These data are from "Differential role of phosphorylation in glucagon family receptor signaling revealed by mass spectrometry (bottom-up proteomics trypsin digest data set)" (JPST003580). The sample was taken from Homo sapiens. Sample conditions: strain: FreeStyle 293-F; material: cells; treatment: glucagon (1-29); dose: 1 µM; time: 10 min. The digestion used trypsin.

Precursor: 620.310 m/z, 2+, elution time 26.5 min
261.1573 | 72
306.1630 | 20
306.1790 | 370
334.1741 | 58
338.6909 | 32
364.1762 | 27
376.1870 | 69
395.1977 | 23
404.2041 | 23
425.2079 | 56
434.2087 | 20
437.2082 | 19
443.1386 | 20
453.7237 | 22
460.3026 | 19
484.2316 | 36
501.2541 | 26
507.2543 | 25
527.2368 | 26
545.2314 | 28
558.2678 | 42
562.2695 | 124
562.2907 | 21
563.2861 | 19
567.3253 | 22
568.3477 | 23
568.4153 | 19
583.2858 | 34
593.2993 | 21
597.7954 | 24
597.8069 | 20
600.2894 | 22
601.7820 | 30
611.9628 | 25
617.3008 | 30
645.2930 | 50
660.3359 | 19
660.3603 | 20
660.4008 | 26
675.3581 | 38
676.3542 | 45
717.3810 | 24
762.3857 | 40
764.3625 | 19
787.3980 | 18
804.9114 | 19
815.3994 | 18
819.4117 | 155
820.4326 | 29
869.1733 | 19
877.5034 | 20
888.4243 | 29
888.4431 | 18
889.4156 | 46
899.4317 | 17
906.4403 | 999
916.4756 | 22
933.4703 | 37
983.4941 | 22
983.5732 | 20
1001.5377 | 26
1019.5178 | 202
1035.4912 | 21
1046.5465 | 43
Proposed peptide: (+57.02)-YISGSIHYSR (moderate, 75%)
Measured neutral mass: 1238.605 Da
Identified fragments: a2 at 306.1790; b2 at 334.1741; y3 at 425.2079; y8++ at 453.7237; y9-H2O++ at 501.2541; y4 at 562.2695; b6-H2O at 660.3359; y5 at 675.3581; y6 at 762.3857; b7 at 815.3994; y7 at 819.4117; y8-H2O at 888.4243; y8-NH3 at 889.4156; y8 at 906.4403; y9 at 1019.5178